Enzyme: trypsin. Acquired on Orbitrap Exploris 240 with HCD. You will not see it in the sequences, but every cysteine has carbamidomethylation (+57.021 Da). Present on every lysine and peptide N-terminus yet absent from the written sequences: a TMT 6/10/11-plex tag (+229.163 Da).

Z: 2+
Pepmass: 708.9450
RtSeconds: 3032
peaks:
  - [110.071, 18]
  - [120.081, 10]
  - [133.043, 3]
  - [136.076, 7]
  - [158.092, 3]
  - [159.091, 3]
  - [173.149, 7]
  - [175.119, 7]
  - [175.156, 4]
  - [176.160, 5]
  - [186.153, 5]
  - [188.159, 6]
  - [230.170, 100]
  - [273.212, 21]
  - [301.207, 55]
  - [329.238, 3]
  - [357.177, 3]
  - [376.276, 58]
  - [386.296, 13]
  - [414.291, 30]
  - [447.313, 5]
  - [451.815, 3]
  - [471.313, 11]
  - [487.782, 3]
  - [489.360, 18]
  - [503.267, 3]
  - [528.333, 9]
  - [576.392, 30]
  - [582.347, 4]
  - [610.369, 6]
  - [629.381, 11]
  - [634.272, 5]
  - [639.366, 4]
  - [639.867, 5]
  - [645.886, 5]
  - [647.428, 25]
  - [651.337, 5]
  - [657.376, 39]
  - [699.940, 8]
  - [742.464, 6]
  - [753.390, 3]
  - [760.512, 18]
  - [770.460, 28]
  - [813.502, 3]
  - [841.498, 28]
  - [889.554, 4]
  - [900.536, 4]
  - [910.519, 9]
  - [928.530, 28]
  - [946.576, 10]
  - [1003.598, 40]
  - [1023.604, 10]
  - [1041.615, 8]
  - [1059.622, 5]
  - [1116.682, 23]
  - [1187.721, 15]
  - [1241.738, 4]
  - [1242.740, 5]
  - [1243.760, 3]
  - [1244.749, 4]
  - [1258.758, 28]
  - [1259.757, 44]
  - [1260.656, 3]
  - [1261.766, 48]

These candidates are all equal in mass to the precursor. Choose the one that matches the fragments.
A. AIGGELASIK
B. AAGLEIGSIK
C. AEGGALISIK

Choose A, AIGGELASIK.

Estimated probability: 99%
Peak labels: {"y1": 376.276, "y2": 489.360, "y3": 576.392, "y4": 647.428, "y5": 760.512, "y6": 889.554, "y7": 946.576, "y8": 1003.598, "y9": 1116.682, "b1": 301.207, "b2": 414.291, "b3": 471.313, "b4": 528.333, "b5": 657.376, "b6": 770.460, "b7": 841.498, "b8": 928.530, "b9": 1041.615, "b5-H2O": 639.366, "b8-H2O": 910.519, "b9-H2O": 1023.604, "a1": 273.212, "a2": 386.296, "a5": 629.381, "a6": 742.464, "a7": 813.502, "a8": 900.536, "parent-H2O^2+": 699.940, "internal IGGE": 357.177, "tag ion": 230.170}